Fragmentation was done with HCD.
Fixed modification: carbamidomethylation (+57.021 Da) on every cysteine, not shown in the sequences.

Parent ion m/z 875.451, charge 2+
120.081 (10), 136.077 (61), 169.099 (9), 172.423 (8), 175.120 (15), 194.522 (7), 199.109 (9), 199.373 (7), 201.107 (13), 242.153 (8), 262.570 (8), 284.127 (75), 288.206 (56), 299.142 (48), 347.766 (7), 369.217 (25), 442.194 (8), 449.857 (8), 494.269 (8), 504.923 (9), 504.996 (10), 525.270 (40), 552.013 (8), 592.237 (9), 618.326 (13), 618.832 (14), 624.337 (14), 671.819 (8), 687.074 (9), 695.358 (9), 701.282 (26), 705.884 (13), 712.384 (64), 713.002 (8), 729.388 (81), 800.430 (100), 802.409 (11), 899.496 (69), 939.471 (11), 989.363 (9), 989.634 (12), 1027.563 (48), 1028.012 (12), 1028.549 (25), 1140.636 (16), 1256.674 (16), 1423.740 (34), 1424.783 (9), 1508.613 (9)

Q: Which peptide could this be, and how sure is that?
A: YYPADLQVAPTQDLR
Match confidence: 99%
Lower-ranked matches: nothing close

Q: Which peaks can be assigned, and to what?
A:
800.430 y7
729.388 y6
284.127 internal PAD
899.496 y8
712.384 y13^2
136.077 Y immonium
288.206 y2
1027.563 y9
299.142 a2
525.270 internal PADLQ
1423.740 y13
369.217 internal VAPT
1140.636 y10
175.120 y1
624.337 internal PADLQV
199.109 internal PT
592.237 b5-18
169.099 internal PA
242.153 internal LQ
442.194 internal PTQD

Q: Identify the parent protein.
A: Small subunit processome component 20 homolog (UTP20, O75691), residues 854 to 868.

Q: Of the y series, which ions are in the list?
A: y1, y2, y6, y7, y8, y9, y10 and y13.

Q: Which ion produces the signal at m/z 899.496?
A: The signal at m/z 899.496 is annotated y8: the last 8 residues (VAPTQDLR), charge 1+.

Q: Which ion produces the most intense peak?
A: The peak at m/z 800.430 is assigned to y7, which represents the last 7 residues (APTQDLR), charge 1+.